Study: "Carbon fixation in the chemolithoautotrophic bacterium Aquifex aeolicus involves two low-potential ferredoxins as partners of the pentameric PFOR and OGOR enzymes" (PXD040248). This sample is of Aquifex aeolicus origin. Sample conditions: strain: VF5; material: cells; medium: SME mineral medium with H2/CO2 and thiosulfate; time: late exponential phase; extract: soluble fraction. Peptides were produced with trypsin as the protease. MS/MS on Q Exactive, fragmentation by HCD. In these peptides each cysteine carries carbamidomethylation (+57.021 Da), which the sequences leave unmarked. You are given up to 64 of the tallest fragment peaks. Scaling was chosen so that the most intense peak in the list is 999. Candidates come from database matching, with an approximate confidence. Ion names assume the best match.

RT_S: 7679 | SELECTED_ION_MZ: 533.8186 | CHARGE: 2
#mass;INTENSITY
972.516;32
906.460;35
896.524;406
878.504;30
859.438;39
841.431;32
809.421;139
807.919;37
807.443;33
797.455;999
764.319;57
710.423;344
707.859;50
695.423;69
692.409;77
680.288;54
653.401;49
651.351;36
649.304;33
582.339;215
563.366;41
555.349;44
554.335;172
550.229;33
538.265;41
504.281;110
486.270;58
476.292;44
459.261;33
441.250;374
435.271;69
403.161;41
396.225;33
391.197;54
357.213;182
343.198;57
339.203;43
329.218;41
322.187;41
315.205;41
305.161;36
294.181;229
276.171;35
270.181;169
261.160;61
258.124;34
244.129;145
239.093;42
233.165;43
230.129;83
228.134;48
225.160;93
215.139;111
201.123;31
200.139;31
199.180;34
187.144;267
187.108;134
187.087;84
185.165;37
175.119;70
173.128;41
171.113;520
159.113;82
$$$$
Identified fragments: 294.181 y2 +FK; 441.250 y3 +F; 554.335 y4 +I; 653.401 y5 +V; 710.423 y6 +G; 797.455 y7 +S; 896.524 y8 +V; 171.113 b2 +GL; 270.181 b3 +V; 357.213 b4 +S; 276.171 y2-H2O; 339.203 b4-H2O; 396.225 b5-H2O; 329.218 a4; 159.113 VS-CO internal; 187.108 VS internal; 233.165 IF-CO internal; 244.129 VSG internal; 261.160 IF internal; 343.198 VSGV internal
Putative peptide: GLVSGVIFFK
Estimated probability: 99%
Mods: none; Chemical formula: C53H83N11O12; Calculated mass: 1065.6223 Da; Matched intensity: 61%; Cleavages seen: 7 of 9; From protein: Processing protease (ymxG, O67945); Residues: 41-50; Precursor neutral mass: 1065.623 Da; Order taken from the database: G1-L2, F9-K10